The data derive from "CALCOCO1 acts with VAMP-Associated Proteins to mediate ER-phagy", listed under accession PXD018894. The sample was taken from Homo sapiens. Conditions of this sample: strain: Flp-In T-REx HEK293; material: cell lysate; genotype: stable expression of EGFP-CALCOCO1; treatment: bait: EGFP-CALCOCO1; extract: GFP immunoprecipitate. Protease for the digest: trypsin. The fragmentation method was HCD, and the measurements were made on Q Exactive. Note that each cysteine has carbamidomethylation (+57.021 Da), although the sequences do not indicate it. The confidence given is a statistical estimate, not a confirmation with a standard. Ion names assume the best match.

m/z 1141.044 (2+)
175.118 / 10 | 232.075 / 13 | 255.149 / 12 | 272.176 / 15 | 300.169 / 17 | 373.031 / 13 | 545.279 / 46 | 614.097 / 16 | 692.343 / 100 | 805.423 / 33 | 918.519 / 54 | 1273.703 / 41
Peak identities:
175.12 y1 +R
545.28 y5
692.34 y6 +F
805.42 y7 +I
918.52 y8 +L
1273.70 y11 +NQI
300.17 b2 +WL
272.18 a2
232.08 internal AC
Call: WLACQSM(ox)DNQILIFGAQNR (fairly confident, 90%)
Modified residues: oxidation on M7 | Molecular formula: C98H153N29O30S2 | Calculated mass: 2280.0780 Da | Matched intensity: 89% | Backbone bonds with an ion: 7 of 18 | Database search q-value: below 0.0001 | Protein match: Pre-mRNA-processing factor 17 (CDC40, O60508) | Protein positions: 475-493 | Species: Homo sapiens | Neutral mass: 2280.073 Da | Order not shown by the fragments: W1-L2, A3-D8, N9-I11, G15-N18